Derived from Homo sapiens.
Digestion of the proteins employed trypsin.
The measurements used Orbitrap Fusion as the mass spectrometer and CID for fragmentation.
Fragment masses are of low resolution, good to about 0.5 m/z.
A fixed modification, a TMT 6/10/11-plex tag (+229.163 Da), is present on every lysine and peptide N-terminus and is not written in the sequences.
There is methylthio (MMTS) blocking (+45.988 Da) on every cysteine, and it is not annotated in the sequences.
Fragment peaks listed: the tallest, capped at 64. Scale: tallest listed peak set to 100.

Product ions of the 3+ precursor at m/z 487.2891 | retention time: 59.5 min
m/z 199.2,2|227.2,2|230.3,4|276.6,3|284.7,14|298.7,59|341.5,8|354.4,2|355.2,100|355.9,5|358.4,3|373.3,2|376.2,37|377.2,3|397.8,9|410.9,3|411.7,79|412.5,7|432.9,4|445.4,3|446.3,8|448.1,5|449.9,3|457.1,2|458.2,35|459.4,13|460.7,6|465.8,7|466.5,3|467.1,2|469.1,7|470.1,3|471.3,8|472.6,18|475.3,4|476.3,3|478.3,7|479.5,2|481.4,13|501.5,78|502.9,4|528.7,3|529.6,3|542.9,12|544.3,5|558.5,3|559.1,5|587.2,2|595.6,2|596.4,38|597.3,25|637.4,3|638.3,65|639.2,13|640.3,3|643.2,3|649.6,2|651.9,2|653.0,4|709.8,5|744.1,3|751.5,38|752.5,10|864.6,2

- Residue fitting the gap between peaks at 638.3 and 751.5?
  The two peaks differ by 113.2; this matches leucine or isoleucine (L/I), residue mass 113.1.

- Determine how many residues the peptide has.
  9 amino acid residues.

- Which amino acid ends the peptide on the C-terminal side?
  Lysine [K].

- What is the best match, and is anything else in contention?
  AGTHILCIK (0.98)

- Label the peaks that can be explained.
  - 298.7: b4^2
- 355.2: b5^2
- 376.2: y1
- 377.2: y1 isotope
- 411.7: b6^2
- 432.9: y5^2
- 471.3: y2-H2O
- 481.4: precursor-H2O^3
- 501.5: y6^2
- 542.9: b8^2 or y7-H2O^2
- 596.4: b4
- 638.3: y3
- 639.2: y3 isotope
- 751.5: y4
- 752.5: y4 isotope
- 864.6: y5